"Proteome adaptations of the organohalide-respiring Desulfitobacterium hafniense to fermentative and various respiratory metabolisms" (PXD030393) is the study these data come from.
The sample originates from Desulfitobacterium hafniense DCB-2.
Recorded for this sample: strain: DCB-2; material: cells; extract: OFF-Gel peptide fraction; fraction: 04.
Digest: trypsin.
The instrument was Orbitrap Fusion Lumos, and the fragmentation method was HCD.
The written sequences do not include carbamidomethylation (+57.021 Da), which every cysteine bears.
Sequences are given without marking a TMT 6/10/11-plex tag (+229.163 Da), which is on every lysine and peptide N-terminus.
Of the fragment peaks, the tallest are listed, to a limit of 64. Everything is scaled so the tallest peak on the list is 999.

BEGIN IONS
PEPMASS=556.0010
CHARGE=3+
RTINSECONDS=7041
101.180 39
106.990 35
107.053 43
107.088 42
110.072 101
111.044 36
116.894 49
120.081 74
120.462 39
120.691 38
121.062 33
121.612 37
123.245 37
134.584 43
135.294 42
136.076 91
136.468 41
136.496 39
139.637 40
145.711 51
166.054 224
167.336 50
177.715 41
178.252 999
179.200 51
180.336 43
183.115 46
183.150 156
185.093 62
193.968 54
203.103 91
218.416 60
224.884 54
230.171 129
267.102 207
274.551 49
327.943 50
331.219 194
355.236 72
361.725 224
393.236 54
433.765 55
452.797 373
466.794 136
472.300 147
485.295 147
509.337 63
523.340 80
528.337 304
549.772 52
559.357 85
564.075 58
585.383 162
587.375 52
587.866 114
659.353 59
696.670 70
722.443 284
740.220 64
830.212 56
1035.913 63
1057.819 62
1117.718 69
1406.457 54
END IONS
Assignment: LEIHPILAGIITM[+15.9949] (prob. 99%)
Molecular formula: C74[13C]4H133N16[15N]O20S
Calculated monoisotopic mass: 1664.9738 Da
Mass error: +4.4 ppm
Intensity explained: 29%
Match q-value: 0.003
Protein's organism: Desulfitobacterium hafniense
Termini: one end was not made by the enzyme
Order not shown by the fragments: L1-E2, P5-I6, A8-I11
Fragment annotation:
m/z 110.072: immonium H
m/z 166.054: y1
m/z 203.103: y2-CH4SO
m/z 230.171: tag ion
m/z 267.102: y2
m/z 355.236: internal ILAG
m/z 361.725: b4(2+)
m/z 466.794: b6(2+)
m/z 472.300: b2
m/z 523.340: b7(2+)
m/z 585.383: b3
m/z 722.443: b4